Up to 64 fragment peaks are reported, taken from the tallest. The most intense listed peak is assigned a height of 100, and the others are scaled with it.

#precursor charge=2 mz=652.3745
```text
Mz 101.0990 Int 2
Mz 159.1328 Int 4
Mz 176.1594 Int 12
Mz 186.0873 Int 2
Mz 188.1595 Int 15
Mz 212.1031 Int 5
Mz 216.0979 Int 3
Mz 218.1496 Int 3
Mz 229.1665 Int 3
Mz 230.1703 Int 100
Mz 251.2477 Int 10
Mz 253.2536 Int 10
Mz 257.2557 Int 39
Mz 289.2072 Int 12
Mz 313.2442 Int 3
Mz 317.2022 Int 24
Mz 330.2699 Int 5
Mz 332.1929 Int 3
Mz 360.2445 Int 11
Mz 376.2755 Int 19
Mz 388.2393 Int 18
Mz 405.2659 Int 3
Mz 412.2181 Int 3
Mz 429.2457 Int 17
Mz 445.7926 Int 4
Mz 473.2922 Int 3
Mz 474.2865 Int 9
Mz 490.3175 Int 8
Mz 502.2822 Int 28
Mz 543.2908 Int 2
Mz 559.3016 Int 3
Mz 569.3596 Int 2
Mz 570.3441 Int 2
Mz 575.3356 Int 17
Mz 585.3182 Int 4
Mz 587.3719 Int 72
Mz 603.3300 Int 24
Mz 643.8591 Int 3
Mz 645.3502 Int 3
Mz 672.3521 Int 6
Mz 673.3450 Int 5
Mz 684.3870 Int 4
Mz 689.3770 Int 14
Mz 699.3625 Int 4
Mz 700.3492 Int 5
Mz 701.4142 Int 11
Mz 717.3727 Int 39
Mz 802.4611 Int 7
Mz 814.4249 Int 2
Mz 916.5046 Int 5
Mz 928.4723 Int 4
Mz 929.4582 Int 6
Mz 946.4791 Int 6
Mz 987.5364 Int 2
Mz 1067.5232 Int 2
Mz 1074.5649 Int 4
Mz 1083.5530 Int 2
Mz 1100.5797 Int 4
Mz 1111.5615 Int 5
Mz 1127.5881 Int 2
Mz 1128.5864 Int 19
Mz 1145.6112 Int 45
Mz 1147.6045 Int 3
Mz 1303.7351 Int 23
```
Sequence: (tmt)-SANTNPNK(tmt)
Probability: 99%
Alternatives: none
Modifications: a TMT 6/10/11-plex tag on the N-terminus and a TMT 6/10/11-plex tag on K8 | Calculated mass: 1302.7298 Da | Error: +3.6 ppm | Neutral mass: 1302.734 Da | Order not fixed by the main ion series: none
Peak annotations:
```text
Mz 101.0990 Int 2 none
Mz 159.1328 Int 4 none
Mz 176.1594 Int 12 none
Mz 186.0873 Int 2 internal-AN
Mz 188.1595 Int 15 none
Mz 212.1031 Int 5 internal-NP
Mz 216.0979 Int 3 internal-NT
Mz 218.1496 Int 3 none
Mz 229.1665 Int 3 none
Mz 230.1703 Int 100 whole tag
Mz 251.2477 Int 10 none
Mz 253.2536 Int 10 none
Mz 257.2557 Int 39 none
Mz 289.2072 Int 12 a1
Mz 313.2442 Int 3 none
Mz 317.2022 Int 24 b1
Mz 330.2699 Int 5 none
Mz 332.1929 Int 3 none
Mz 360.2445 Int 11 a2
Mz 376.2755 Int 19 y1
Mz 388.2393 Int 18 b2
Mz 405.2659 Int 3 none
Mz 412.2181 Int 3 none
Mz 429.2457 Int 17 none
Mz 445.7926 Int 4 none
Mz 473.2922 Int 3 y2-NH3
Mz 474.2865 Int 9 a3
Mz 490.3175 Int 8 y2
Mz 502.2822 Int 28 b3
Mz 543.2908 Int 2 none
Mz 559.3016 Int 3 none
Mz 569.3596 Int 2 y3-H2O
Mz 570.3441 Int 2 y3-NH3
Mz 575.3356 Int 17 a4
Mz 585.3182 Int 4 b4-H2O
Mz 587.3719 Int 72 y3
Mz 603.3300 Int 24 b4
Mz 643.8591 Int 3 precursor-NH3^2
Mz 645.3502 Int 3 none
Mz 672.3521 Int 6 none
Mz 673.3450 Int 5 none
Mz 684.3870 Int 4 y4-NH3
Mz 689.3770 Int 14 a5
Mz 699.3625 Int 4 b5-H2O
Mz 700.3492 Int 5 b5-NH3
Mz 701.4142 Int 11 y4
Mz 717.3727 Int 39 b5
Mz 802.4611 Int 7 y5
Mz 814.4249 Int 2 b6
Mz 916.5046 Int 5 y6
Mz 928.4723 Int 4 b7
Mz 929.4582 Int 6 none
Mz 946.4791 Int 6 none
Mz 987.5364 Int 2 y7
Mz 1067.5232 Int 2 none
Mz 1074.5649 Int 4 none
Mz 1083.5530 Int 2 none
Mz 1100.5797 Int 4 none
Mz 1111.5615 Int 5 none
Mz 1127.5881 Int 2 none
Mz 1128.5864 Int 19 none
Mz 1145.6112 Int 45 none
Mz 1147.6045 Int 3 none
Mz 1303.7351 Int 23 precursor
```

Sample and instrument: Species sampled: Mytilus galloprovincialis. The proteins underwent trypsin digestion. The instrument in this experiment was LTQ Orbitrap Elite.